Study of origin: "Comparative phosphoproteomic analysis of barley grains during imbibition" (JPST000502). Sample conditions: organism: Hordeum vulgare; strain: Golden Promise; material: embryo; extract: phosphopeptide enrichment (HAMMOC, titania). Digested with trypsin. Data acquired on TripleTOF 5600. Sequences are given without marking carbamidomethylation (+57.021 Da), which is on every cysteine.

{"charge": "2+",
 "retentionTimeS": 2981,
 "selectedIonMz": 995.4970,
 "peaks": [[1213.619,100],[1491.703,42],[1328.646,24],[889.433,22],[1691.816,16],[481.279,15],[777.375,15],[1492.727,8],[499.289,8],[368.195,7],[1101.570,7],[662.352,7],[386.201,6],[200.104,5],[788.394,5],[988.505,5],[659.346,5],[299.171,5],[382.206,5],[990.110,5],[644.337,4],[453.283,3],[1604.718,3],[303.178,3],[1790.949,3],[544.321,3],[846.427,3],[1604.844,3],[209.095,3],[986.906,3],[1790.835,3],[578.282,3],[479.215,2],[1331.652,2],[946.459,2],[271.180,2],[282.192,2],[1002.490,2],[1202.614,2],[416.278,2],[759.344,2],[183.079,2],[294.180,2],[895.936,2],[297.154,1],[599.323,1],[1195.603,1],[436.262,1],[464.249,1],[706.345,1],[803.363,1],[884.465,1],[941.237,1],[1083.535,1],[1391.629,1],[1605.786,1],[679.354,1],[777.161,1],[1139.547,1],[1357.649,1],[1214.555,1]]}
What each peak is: 1213.619 is y10, 1491.703 is y12, 1328.646 is y11, 889.433 is y7, 1691.816 is y14, 481.279 is b5-H2O, 777.375 is b7, 499.289 is b5, 368.195 is b4-H2O, 1101.570 is b10, 662.352 is b6, 386.201 is b4, 200.104 is b2, 788.394 is y6, 988.505 is y8, 659.346 is y5, 299.171 is b3, 644.337 is b6-H2O, 303.178 is y2, 544.321 is y4, 846.427 is y14(2+), 479.215 is internal SIYD, 1331.652 is b12, 271.180 is a3, 1002.490 is b9, 1202.614 is b11, 183.079 is b2-NH3, 1195.603 is y10-H2O, 1083.535 is b10-H2O
Hits:
- AQVSIYDPQVTEDQIQR | confident, 99%
Modified residues: none; Chemical formula: C85H136N24O31; Calculated mass: 1988.9803 Da; Precursor mass error: -0.4 ppm; Explained intensity: 82%; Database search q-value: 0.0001; Precursor neutral mass: 1988.979 Da; Order taken from the database: A1-Q2, P8-Q9, Q14-I15, Q16-R17